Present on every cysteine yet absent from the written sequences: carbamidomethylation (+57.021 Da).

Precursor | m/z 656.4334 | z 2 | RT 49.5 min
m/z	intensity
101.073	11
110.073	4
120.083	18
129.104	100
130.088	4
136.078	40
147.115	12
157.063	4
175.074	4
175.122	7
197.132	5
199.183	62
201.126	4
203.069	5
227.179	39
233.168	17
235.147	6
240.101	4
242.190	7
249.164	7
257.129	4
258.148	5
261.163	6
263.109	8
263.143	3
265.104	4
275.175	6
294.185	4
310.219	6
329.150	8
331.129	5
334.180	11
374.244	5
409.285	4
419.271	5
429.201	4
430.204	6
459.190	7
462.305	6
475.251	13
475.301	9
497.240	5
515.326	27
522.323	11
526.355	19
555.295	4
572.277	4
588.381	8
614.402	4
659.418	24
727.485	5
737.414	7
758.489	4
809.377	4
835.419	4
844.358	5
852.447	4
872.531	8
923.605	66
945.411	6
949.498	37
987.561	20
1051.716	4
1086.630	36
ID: FLKPVLVPTGIK [0.90]
Theoretical neutral mass: 1310.8326 Da | Intensity explained: 37% | Backbone bonds with an ion: 6 of 11 | Observed mass: 1310.852 Da | Order taken from the database: F1-L2, P4-V5, P8-I11
Annotation: {"120.083": "immonium F", "129.104": "y1-H2O+", "130.088": "y1-NH3+", "147.115": "y1+", "233.168": "a2+", "242.190": "y2-H2O+", "261.163": "b2+", "310.219": "int(PVL)", "409.285": "int(PVLV)", "462.305": "y9++", "515.326": "y5+", "526.355": "y10++", "614.402": "y6+", "727.485": "y7+", "923.605": "y9+"}
Likely also present: SDQQILGYIPDNTPIHR, 3+, precursor 656.35. Ions: y1+ 175.122, b2+ 203.069, b3+ 331.129, b4+ 459.190, y4+ 522.323, b5+ 572.277, y6+ 737.414, y7+ 852.447, y8+ 949.498

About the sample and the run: Conditions of this sample: material: bacterial cells; medium: meat simulation medium; time: exponential growth phase. The peptides come from proteins digested with trypsin. Spectra were acquired by HCD fragmentation; the instrument was Q Exactive HF-X.